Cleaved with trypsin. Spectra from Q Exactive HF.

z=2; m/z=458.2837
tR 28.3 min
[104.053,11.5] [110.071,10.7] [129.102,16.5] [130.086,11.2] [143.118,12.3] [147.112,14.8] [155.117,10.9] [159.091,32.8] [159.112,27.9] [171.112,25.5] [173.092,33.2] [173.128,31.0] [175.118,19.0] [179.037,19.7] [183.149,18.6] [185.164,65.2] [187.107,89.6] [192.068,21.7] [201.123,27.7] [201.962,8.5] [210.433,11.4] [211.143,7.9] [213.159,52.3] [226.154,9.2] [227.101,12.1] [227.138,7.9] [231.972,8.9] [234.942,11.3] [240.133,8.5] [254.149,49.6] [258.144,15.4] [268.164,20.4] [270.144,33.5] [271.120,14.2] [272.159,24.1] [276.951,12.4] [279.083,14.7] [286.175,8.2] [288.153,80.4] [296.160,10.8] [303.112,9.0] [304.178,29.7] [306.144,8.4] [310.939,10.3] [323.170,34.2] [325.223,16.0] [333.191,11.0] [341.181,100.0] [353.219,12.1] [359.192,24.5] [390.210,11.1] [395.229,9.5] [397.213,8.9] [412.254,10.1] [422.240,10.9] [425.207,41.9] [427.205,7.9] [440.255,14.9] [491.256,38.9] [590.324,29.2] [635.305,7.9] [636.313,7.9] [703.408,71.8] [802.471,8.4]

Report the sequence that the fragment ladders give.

Precursor record: m/z 458.2837 | charge 2+ | neutral mass 914.553 Da.

y series (read from the C-terminus; start 19.018, water plus a proton):
y1 175.118: +156.100 = R
y3 333.191: +158.073 = a gap, perhaps A + S, or G + T
y4 390.210: +57.019 = G
y5 491.256: +101.046 = T
y6 590.324: +99.068 = V
y7 703.408: +113.084 = L/I
y8 802.471: +99.063 = V
Spacing between the final y ion and MH+: 113.09 = L/I

Combined: LVLVTG[158.073 Da]R. These steps give only the mass of each gap. I and L are not distinguished.

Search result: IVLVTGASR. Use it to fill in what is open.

158.073 = AS (calculated 158.069)
The whole peptide comes to 914.555 Da, against 914.553 measured.

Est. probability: 0.99
Assignments: {"y1": 175.118, "a2": 185.164, "b2": 213.159, "int. VTG-H2O": 240.133, "int. VTG": 258.144, "y3": 333.191, "y4": 390.210, "y5": 491.256, "y6": 590.324, "y7": 703.408, "y8": 802.471}